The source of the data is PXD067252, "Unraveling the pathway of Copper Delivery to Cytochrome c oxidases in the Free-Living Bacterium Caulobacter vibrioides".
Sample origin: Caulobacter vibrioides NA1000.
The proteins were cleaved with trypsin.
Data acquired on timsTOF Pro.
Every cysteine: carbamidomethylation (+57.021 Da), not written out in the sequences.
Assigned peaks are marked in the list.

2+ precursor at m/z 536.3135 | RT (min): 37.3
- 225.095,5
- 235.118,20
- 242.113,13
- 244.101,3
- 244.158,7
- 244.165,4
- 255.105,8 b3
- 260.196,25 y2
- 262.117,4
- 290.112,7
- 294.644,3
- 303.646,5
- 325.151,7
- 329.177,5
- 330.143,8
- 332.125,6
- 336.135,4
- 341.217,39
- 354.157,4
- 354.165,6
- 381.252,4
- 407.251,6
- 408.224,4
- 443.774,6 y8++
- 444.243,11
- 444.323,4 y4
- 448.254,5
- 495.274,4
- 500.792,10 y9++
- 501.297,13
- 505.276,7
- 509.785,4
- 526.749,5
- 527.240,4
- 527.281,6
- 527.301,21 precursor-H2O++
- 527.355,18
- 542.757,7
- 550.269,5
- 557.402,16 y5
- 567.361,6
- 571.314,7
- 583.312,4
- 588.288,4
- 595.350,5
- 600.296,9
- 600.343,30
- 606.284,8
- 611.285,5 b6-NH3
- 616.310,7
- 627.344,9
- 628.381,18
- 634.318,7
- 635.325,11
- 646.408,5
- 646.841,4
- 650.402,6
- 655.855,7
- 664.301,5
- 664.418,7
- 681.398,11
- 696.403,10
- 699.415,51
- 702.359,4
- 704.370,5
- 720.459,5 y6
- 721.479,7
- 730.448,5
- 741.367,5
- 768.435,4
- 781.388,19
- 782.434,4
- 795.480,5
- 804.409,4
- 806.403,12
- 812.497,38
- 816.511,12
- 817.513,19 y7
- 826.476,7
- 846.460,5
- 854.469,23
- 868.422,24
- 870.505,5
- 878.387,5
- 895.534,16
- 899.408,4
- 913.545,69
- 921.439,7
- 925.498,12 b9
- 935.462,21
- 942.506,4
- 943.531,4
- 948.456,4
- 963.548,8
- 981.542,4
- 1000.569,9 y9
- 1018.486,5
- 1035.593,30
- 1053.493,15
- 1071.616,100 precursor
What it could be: {"ANS(-18.01)PYIALLK": "tentative, 40%"}
Observed mass: 1070.612 Da